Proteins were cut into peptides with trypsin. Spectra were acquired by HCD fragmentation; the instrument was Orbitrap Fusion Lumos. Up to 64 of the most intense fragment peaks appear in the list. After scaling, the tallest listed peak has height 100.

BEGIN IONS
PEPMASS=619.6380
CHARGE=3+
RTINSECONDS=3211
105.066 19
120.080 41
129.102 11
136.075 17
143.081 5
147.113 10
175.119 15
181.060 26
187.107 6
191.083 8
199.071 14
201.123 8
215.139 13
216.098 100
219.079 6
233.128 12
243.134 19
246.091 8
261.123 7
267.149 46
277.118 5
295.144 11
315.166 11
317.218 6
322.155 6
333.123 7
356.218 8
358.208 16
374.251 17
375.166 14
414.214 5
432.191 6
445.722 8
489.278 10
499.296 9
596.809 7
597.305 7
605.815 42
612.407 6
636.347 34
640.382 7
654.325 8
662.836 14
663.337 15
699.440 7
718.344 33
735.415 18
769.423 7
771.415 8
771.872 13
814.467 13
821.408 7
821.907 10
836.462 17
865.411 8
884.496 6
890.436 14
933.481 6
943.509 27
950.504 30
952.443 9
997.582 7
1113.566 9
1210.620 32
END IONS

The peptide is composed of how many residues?
It has 16 residues.

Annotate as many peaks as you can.
* 216.098 = b2
* 605.815 = y10(2+)
* 120.080 = F immonium
* 636.347 = y5
* 1210.620 = y10
* 950.504 = y8
* 735.415 = y6
* 836.462 = y7
* 374.251 = y3
* 136.075 = Y immonium
* 663.337 = y11(2+)+i
* 175.119 = y1
* 662.836 = y11(2+)
* 199.071 = b2-17
* 375.166 = internal NPY
* 771.872 = y13(2+)
* 233.128 = internal PY-28
* 315.166 = b3
* 821.907 = y14(2+)+i
* 489.278 = y4
* 1113.566 = y9
* 246.091 = internal MN
* 191.083 = internal SM-28
* 201.123 = internal TV
* 654.325 = y11-17(2+)
* 821.408 = y14(2+)
* 597.305 = y10-17(2+)
* 261.123 = internal PY
* 333.123 = internal SMN
* 596.809 = y10-18(2+)
* 219.079 = internal SM
* 933.481 = y8-17
* 187.107 = internal VS
* 432.191 = internal VSMN

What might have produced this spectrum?
SQVSMNPYNTVFDAKR
Match probability: 0.99

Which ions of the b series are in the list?
b2 and b3.

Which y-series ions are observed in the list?
y1, y3, y4, y5, y6, y7, y8, y9, y10, y11, y13 and y14.

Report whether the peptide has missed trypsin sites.
1 in total, after K15.

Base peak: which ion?
That's b2 at m/z 216.098, in other words the first 2 residues (SQ), charge 1+.